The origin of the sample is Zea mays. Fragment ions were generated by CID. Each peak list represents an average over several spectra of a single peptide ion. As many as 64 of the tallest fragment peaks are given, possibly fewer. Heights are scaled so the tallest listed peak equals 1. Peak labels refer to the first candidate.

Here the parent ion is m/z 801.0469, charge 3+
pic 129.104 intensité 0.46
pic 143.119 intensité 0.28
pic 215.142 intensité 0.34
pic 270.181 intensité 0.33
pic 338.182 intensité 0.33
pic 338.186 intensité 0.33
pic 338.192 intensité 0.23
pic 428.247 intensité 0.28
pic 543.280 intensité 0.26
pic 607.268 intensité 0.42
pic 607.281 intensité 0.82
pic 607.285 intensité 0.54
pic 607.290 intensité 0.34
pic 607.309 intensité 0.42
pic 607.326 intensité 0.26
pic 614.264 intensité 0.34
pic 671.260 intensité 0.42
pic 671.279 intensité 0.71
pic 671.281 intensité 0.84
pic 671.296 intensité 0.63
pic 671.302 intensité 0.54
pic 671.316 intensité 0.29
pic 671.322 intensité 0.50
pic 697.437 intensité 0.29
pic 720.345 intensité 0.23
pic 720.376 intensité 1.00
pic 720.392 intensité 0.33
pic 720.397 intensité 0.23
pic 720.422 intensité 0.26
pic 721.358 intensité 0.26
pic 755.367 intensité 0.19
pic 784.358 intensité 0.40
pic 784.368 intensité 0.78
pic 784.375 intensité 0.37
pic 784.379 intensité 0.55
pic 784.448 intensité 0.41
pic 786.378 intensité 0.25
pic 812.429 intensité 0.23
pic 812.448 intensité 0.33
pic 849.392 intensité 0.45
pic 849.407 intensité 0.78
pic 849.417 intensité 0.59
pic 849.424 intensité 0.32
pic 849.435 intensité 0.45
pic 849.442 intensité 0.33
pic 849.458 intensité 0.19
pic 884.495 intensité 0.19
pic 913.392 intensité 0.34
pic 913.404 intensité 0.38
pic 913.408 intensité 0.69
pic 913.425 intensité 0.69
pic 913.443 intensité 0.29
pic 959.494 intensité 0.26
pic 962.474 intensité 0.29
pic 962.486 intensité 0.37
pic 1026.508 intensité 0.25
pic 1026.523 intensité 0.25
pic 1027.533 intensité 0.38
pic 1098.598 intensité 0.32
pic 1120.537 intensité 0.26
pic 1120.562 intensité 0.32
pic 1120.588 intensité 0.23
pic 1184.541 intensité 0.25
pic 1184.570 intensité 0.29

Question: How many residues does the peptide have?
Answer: Its length is 21 residues.

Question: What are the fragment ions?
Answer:
338.182,y2
614.264,y4
671.281,y5
784.368,y6
913.408,y7
1026.508,y8
1184.570,y10
270.181,b3
697.437,b7
812.448,b8
959.494,b9
607.285,y5-CH4SO
720.376,y6-CH4SO
849.417,y7-CH4SO
962.486,y8-CH4SO
1120.562,y10-CH4SO
143.119,a2
784.448,a8

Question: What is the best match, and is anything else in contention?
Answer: GLVKEGIDM(+15.99)EEGTLEIGM(+15.99)EYR (very high)

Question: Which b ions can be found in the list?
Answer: b3, b7, b8 and b9.

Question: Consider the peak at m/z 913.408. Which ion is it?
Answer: What appears at m/z 913.408 is y7, namely the last 7 residues (EIGMEYR), charge 1+.